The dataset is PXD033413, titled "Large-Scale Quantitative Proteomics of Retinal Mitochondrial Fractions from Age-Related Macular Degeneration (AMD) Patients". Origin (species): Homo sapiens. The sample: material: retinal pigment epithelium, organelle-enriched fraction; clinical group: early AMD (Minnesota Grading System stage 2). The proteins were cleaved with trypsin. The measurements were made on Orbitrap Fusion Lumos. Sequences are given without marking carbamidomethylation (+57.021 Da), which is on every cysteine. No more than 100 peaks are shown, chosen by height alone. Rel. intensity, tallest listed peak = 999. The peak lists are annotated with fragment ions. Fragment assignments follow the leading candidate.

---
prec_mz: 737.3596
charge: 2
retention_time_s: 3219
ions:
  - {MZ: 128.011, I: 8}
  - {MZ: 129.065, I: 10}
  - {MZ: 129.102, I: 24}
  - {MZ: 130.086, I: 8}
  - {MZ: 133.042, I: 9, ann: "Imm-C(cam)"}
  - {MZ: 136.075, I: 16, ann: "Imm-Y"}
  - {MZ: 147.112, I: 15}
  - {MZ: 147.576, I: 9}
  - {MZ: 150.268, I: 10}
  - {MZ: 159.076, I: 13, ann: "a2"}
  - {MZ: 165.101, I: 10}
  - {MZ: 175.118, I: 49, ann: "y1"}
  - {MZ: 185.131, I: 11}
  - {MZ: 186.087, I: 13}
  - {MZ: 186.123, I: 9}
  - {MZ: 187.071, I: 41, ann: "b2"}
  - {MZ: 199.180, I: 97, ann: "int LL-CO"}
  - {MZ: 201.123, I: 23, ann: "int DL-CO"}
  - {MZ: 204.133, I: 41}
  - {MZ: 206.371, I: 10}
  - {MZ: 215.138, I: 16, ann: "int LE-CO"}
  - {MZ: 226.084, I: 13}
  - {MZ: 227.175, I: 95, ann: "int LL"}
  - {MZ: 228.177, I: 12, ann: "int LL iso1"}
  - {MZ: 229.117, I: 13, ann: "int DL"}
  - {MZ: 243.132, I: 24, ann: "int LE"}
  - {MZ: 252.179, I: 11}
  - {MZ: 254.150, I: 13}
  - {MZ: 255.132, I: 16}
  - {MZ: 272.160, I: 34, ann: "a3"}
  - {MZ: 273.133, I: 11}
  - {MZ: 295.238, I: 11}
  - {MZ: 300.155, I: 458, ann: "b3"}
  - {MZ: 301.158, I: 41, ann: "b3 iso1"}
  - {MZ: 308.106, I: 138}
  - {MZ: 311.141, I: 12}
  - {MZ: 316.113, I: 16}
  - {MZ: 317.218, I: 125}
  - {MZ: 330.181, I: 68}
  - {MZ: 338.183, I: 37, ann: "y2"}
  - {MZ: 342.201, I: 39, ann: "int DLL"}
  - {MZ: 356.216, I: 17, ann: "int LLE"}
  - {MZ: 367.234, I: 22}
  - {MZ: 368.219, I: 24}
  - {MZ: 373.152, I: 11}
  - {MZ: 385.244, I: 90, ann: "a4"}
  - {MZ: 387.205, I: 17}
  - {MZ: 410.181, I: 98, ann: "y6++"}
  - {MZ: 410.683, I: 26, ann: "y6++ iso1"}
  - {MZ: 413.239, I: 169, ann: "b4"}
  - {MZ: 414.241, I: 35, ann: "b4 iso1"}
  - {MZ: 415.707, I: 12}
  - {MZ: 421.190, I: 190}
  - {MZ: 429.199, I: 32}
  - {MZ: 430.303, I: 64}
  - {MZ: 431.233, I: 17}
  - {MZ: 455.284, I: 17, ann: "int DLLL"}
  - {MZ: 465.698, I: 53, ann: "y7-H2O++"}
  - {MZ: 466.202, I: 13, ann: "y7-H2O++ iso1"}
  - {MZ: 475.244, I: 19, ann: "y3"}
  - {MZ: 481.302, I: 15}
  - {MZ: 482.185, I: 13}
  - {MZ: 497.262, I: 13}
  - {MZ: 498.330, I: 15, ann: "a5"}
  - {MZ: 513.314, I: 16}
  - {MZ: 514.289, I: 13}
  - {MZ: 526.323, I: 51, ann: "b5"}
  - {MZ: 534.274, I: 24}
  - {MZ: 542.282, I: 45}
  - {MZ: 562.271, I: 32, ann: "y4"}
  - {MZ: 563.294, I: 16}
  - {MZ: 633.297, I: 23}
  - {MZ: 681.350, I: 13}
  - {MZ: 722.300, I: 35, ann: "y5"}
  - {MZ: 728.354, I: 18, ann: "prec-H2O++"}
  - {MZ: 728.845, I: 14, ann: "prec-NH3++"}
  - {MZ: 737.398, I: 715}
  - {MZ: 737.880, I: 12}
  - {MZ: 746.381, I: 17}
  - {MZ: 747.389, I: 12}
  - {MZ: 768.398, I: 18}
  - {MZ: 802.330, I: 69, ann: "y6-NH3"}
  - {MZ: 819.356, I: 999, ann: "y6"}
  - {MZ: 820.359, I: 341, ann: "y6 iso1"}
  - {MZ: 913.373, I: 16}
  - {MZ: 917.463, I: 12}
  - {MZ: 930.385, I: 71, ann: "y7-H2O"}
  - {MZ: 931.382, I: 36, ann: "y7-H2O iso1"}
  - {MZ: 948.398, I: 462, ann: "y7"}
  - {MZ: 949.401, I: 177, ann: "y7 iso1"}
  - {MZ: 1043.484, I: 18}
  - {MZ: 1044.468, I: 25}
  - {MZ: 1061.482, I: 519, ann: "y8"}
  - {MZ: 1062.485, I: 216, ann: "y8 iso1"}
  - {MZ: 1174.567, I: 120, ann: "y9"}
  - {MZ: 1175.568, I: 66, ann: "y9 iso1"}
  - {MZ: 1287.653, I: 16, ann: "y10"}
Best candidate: ADLLLEPCSHYR - 99%
Intensity explained: 70% | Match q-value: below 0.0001 | Precursor neutral mass: 1472.705 Da | Order not fixed by the main ion series: A1-D2